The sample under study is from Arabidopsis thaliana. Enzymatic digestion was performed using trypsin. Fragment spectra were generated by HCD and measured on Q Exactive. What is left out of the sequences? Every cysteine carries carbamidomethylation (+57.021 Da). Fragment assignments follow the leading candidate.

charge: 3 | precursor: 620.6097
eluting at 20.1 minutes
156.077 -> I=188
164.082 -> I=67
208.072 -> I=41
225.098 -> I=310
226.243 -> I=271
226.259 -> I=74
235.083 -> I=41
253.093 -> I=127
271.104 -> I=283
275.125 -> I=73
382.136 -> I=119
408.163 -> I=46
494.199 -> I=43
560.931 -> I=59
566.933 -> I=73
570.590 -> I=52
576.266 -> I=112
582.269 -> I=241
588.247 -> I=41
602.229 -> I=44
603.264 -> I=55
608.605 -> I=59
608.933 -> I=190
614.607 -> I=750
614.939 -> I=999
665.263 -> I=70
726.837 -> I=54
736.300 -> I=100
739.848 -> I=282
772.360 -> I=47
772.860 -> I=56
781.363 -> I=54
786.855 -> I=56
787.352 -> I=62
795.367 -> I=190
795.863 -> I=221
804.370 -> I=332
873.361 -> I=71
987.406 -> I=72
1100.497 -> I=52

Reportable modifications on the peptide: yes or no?
Yes, list deamidation on N1.

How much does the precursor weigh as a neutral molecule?
First m/z − 1.00728, then × 3: 1858.807 Da.

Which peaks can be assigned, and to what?
ion	m/z
a2	225.098
b2-18	235.083
b2	253.093
y2	271.104
int(HH)	275.125
b3	382.136
y3	408.163
y15^3	582.269
precursor-18^3	614.607
precursor-17^3	614.939
y5	665.263
b13^2	726.837
y6	736.300
y13^2	739.848
b14-17^2	786.855
b14-17^2+i	787.352
b14^2	795.367
y14-17^2	795.863
y14^2	804.370
y7	873.361
y8	987.406
y9	1100.497

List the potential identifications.
N[Deamidated]HEGALHLNHAEQHHD 98%